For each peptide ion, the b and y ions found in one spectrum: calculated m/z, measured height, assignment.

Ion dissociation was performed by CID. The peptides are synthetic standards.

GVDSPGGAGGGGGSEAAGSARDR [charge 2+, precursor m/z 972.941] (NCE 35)
272.124 / 1 <b_3>
290.146 / 1 <y_2>
446.247 / 1 <y_3>
513.230 / 1 <b_6>
517.284 / 1 <y_4>
538.758 / 1 <y_11^2>
567.268 / 1 <y_12^2>
570.252 / 1 <b_7>
595.779 / 1 <y_13^2>
604.316 / 1 <y_5>
624.290 / 1 <y_14^2>
641.289 / 1 <b_8>
652.801 / 1 <y_15^2>
661.338 / 1 <y_6>
688.319 / 1 <y_16^2>
698.310 / 1 <b_9>
716.830 / 1 <y_17^2>
732.375 / 1 <y_7>
745.341 / 6 <y_18^2>
755.332 / 1 <b_10>
793.867 / 5 <y_19^2>
803.412 / 3 <y_8>
812.353 / 1 <b_11>
828.372 / 7 <b_21^2>
837.383 / 100 <y_20^2>
869.375 / 1 <b_12>
894.896 / 2 <y_21^2>
926.396 / 1 <b_13>
932.454 / 1 <y_9>
1013.428 / 1 <b_14>
1019.486 / 1 <y_10>
1076.508 / 1 <y_11>
1133.529 / 1 <y_12>
1142.471 / 1 <b_15>
1190.551 / 1 <y_13>
1213.508 / 1 <b_16>
1247.572 / 1 <y_14>
1284.545 / 1 <b_17>
1304.594 / 1 <y_15>
1341.567 / 1 <b_18>
1375.631 / 1 <y_16>
1428.599 / 1 <b_19>
1489.674 / 1 <y_18>
1499.636 / 3 <b_20>
1586.727 / 1 <y_19>
1655.737 / 1 <b_21>
1673.759 / 1 <y_20>
1770.764 / 4 <b_22>
1788.786 / 1 <y_21>

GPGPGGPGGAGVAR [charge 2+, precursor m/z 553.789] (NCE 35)
155.081 / 1 <b_2>
175.119 / 2 <y_1>
212.103 / 5 <b_3>
246.156 / 5 <y_2>
309.156 / 2 <b_4>
342.693 / 5 <y_8^2>
345.224 / 2 <y_3>
366.177 / 14 <b_5>
371.204 / 3 <y_9^2>
399.714 / 1 <y_10^2>
402.246 / 8 <y_4>
423.199 / 20 <b_6>
448.241 / 100 <y_11^2>
473.283 / 4 <y_5>
476.752 / 71 <y_12^2>
520.251 / 1 <b_7>
525.278 / 22 <y_13^2>
530.305 / 10 <y_6>
577.273 / 1 <b_8>
587.326 / 6 <y_7>
634.294 / 1 <b_9>
684.379 / 70 <y_8>
705.331 / 2 <b_10>
741.400 / 30 <y_9>
762.353 / 1 <b_11>
798.422 / 15 <y_10>
861.421 / 3 <b_12>
895.474 / 11 <y_11>
932.458 / 3 <b_13>
952.496 / 23 <y_12>
1049.549 / 1 <y_13>

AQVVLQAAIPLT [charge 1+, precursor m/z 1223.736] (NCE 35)
398.240 / 1 <b_4>
443.286 / 1 <y_4>
511.324 / 1 <b_5>
514.324 / 1 <y_5>
585.361 / 1 <y_6>
639.382 / 1 <b_6>
710.420 / 2 <b_7>
713.419 / 1 <y_7>
781.457 / 13 <b_8>
826.503 / 1 <y_8>
894.541 / 100 <b_9>
925.572 / 1 <y_9>
991.594 / 1 <b_10>
1024.640 / 1 <y_10>
1104.678 / 6 <b_11>
1152.699 / 1 <y_11>

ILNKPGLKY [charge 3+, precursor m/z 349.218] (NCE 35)
155.592 / 1 <y_2^2>
182.081 / 2 <y_1>
212.134 / 1 <y_3^2>
227.175 / 11 <b_2>
235.160 / 1 <b_4^2>
289.171 / 2 <y_5^2>
310.176 / 1 <y_2>
312.197 / 1 <b_6^2>
341.218 / 1 <b_3>
353.218 / 1 <y_6^2>
410.240 / 100 <y_7^2>
423.260 / 1 <y_3>
432.787 / 1 <b_8^2>
466.782 / 84 <y_8^2>
469.313 / 1 <b_4>
480.282 / 1 <y_4>
566.366 / 1 <b_5>
577.334 / 5 <y_5>
623.388 / 1 <b_6>
705.429 / 1 <y_6>
736.472 / 1 <b_7>
819.472 / 1 <y_7>

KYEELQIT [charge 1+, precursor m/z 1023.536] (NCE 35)
292.166 / 1 <b_2>
361.208 / 1 <y_3>
421.208 / 3 <b_3>
474.292 / 1 <y_4>
550.251 / 4 <b_4>
603.335 / 1 <y_5>
663.335 / 18 <b_5>
732.377 / 1 <y_6>
791.393 / 22 <b_6>
895.441 / 1 <y_7>
904.477 / 100 <b_7>

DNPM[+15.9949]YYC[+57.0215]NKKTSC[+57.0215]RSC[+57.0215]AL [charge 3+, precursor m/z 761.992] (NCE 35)
230.077 / 2 <b_2>
327.130 / 1 <b_3>
363.170 / 1 <y_3>
383.670 / 1 <y_6^2>
427.186 / 1 <y_7^2>
450.202 / 1 <y_4>
474.165 / 2 <b_4>
477.710 / 1 <y_8^2>
541.758 / 9 <y_9^2>
601.734 / 3 <b_9^2>
605.805 / 2 <y_10^2>
606.303 / 3 <y_5>
637.229 / 6 <b_5>
662.827 / 6 <y_11^2>
716.305 / 5 <b_11^2>
742.842 / 17 <y_12^2>
766.333 / 3 <y_6>
800.292 / 2 <b_6>
824.374 / 37 <y_13^2>
853.365 / 11 <y_7>
905.905 / 61 <y_14^2>
917.887 / 1 <b_14^2>
954.413 / 21 <y_8>
960.323 / 1 <b_7>
961.403 / 2 <b_15^2>
979.423 / 21 <y_15^2>
1027.949 / 100 <y_16^2>
1041.418 / 2 <b_16^2>
1074.366 / 1 <b_8>
1076.937 / 1 <b_17^2>
1082.508 / 4 <y_9>
1202.460 / 1 <b_9>
1210.603 / 1 <y_10>
1324.646 / 1 <y_11>
1330.555 / 1 <b_10>
1431.603 / 1 <b_11>
1484.677 / 1 <y_12>

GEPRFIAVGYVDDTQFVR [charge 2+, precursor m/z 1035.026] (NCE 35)
421.256 / 1 <y_3>
440.225 / 1 <b_4>
464.256 / 1 <b_9^2>
549.314 / 1 <y_4>
587.294 / 1 <b_5>
595.322 / 1 <b_11^2>
600.288 / 1 <y_10^2>
649.822 / 1 <y_11^2>
650.362 / 18 <y_5>
685.341 / 1 <y_12^2>
700.378 / 1 <b_6>
710.349 / 1 <b_13^2>
765.389 / 13 <y_6>
771.415 / 1 <b_7>
815.417 / 1 <y_14^2>
870.483 / 1 <b_8>
880.416 / 1 <y_7>
893.468 / 1 <y_15^2>
898.436 / 1 <b_16^2>
927.505 / 1 <b_9>
941.994 / 100 <y_16^2>
947.970 / 1 <b_17^2>
979.484 / 1 <y_8>
1006.515 / 1 <y_17^2>
1090.568 / 1 <b_10>
1142.548 / 1 <y_9>
1189.636 / 1 <b_11>
1199.569 / 4 <y_10>
1298.638 / 2 <y_11>
1304.663 / 11 <b_12>
1369.675 / 2 <y_12>
1419.690 / 13 <b_13>
1482.759 / 1 <y_13>
1520.738 / 1 <b_14>
1629.827 / 2 <y_14>
1648.797 / 1 <b_15>
1795.865 / 1 <b_16>
1894.933 / 1 <b_17>

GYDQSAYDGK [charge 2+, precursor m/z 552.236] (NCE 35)
204.134 / 14 <y_2>
221.092 / 24 <b_2>
277.134 / 1 <y_5^2>
319.161 / 29 <y_3>
336.119 / 27 <b_3>
384.680 / 2 <y_7^2>
442.193 / 22 <y_8^2>
464.178 / 21 <b_4>
482.225 / 41 <y_4>
523.725 / 5 <y_9^2>
553.262 / 1 <y_5>
622.247 / 20 <b_6>
640.294 / 73 <y_6>
768.352 / 42 <y_7>
785.310 / 18 <b_7>
883.379 / 100 <y_8>
900.337 / 19 <b_8>
957.358 / 2 <b_9>

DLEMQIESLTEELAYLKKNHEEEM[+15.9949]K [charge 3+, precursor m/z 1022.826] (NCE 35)
294.148 / 1 <y_2>
341.142 / 1 <y_5^2>
358.161 / 7 <b_3>
423.191 / 1 <y_3>
466.693 / 1 <y_7^2>
489.201 / 4 <b_4>
530.740 / 1 <y_8^2>
552.233 / 1 <y_4>
594.788 / 1 <y_9^2>
617.260 / 5 <b_5>
651.330 / 1 <y_10^2>
681.276 / 1 <y_5>
730.344 / 7 <b_6>
732.861 / 2 <y_11^2>
768.380 / 2 <y_12^2>
818.335 / 1 <y_6>
824.922 / 2 <y_13^2>
859.387 / 3 <b_7>
889.443 / 4 <y_14^2>
932.378 / 3 <y_7>
953.964 / 4 <y_15^2>
1004.488 / 21 <y_16^2>
1059.503 / 1 <b_9>
1060.473 / 2 <y_8>
1061.030 / 14 <y_17^2>
1068.051 / 1 <b_18^2>
1104.546 / 46 <y_18^2>
1125.072 / 1 <b_19^2>
1160.550 / 19 <b_10>
1169.068 / 100 <y_19^2>
1188.568 / 1 <y_9>
1193.602 / 4 <b_20^2>
1225.610 / 86 <y_20^2>
1258.123 / 5 <b_21^2>
1289.593 / 45 <b_11>
1289.639 / 45 <y_21^2>
1301.652 / 1 <y_10>
1355.159 / 45 <y_22^2>
1387.166 / 4 <b_23^2>
1418.635 / 1 <b_12>
1419.680 / 15 <y_23^2>
1464.715 / 1 <y_11>
1531.720 / 1 <b_13>
1535.752 / 1 <y_12>
1602.757 / 1 <b_14>
1648.836 / 1 <y_13>
1765.820 / 1 <b_15>
1777.879 / 1 <y_14>
1878.904 / 1 <b_16>
1906.922 / 1 <y_15>

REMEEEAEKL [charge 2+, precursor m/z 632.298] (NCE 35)
260.197 / 11 <y_2>
286.151 / 1 <b_2>
338.142 / 1 <b_5^2>
389.239 / 3 <y_3>
402.663 / 1 <b_6^2>
417.191 / 1 <b_3>
424.206 / 1 <y_7^2>
438.182 / 1 <b_7^2>
460.277 / 7 <y_4>
489.726 / 1 <y_8^2>
502.703 / 1 <b_8^2>
546.234 / 7 <b_4>
554.247 / 1 <y_9^2>
566.751 / 3 <b_9^2>
589.319 / 5 <y_5>
675.277 / 12 <b_5>
718.362 / 3 <y_6>
804.319 / 25 <b_6>
847.404 / 3 <y_7>
875.356 / 34 <b_7>
978.445 / 1 <y_8>
1004.399 / 100 <b_8>
1107.487 / 1 <y_9>
1132.494 / 5 <b_9>

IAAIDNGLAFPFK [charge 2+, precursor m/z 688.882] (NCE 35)
256.166 / 14 <b_3>
294.181 / 5 <y_2>
369.250 / 7 <b_4>
391.234 / 100 <y_3>
447.248 / 1 <y_8^2>
484.277 / 8 <b_5>
504.761 / 1 <y_9^2>
538.302 / 75 <y_4>
561.303 / 3 <y_10^2>
596.822 / 30 <y_11^2>
598.320 / 5 <b_6>
609.340 / 31 <y_5>
632.340 / 8 <y_12^2>
655.341 / 6 <b_7>
722.424 / 7 <y_6>
768.425 / 8 <b_8>
779.445 / 17 <y_7>
839.462 / 33 <b_9>
893.488 / 27 <y_8>
986.531 / 61 <b_10>
1008.515 / 84 <y_9>
1083.583 / 2 <b_11>
1121.599 / 25 <y_10>
1192.636 / 35 <y_11>
1230.652 / 7 <b_12>
1263.673 / 4 <y_12>